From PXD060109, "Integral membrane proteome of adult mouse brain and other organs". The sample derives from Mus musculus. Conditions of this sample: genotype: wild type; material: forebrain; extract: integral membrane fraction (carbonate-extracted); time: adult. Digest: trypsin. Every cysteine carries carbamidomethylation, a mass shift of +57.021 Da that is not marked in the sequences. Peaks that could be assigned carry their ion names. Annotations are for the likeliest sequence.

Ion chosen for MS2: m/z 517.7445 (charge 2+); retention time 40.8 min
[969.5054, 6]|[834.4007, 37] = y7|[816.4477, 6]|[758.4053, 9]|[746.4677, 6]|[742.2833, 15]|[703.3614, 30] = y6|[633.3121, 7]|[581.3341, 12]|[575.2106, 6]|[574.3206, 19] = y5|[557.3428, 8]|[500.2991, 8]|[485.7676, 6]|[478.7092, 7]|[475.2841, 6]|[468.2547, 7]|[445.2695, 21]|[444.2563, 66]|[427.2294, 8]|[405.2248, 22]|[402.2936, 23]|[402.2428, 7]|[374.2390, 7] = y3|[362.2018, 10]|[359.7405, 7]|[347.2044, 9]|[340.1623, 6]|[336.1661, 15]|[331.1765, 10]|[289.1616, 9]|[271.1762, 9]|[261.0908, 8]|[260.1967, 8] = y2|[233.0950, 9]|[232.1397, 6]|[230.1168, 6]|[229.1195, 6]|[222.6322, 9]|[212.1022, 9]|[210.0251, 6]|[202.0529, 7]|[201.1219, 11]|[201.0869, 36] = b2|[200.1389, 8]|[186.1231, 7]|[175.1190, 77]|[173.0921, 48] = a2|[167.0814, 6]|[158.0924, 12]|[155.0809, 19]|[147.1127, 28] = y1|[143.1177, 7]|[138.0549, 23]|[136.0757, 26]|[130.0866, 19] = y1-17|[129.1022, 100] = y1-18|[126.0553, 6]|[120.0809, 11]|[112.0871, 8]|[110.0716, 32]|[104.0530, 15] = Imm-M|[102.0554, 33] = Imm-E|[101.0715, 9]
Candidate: AEMEEANIK
Estimated probability: 99%
Mods: none; Monoisotopic mass: 1033.4750 Da; Precursor mass error: -0.5 ppm; From protein: Dehydrogenase/reductase SDR family member 7B (Dhrs7b, Q99J47); Protein positions: 221-229; Taxon: Mus musculus; Measured neutral mass: 1033.474 Da